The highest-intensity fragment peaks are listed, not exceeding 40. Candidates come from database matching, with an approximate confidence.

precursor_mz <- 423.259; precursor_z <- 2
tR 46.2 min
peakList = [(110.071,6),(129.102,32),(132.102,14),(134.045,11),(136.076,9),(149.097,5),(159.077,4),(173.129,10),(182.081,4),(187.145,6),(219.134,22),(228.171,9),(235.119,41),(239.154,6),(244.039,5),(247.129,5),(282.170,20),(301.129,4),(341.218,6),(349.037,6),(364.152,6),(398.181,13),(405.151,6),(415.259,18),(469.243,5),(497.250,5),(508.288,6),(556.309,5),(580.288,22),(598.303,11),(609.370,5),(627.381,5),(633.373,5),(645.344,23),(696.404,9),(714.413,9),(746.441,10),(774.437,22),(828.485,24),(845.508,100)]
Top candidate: VKIAGGTSL (0.50) or VKAQVTSL (0.35) or KVLAAGSSL (0.10)
Annotated peaks for the first candidate: y1 at 132.102, y2 at 219.134, b2 at 228.171, b7-H2O at 609.370, b7 at 627.381, b8-H2O at 696.404, b8 at 714.413, y8 at 746.441, prec at 845.508

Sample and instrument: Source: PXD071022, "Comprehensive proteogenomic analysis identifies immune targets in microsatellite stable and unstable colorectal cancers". This sample is of Homo sapiens origin. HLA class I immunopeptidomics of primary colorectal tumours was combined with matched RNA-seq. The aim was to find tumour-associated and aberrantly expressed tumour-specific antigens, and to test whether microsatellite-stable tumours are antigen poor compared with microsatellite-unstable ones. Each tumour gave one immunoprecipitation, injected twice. Recorded for this sample: material: primary tumor tissue (colon); clinical group: colorectal adenocarcinoma; extract: HLA class I peptides (W6/32 immunoprecipitation). Measurement was carried out with no protease digestion. Instrument | Orbitrap Ascend.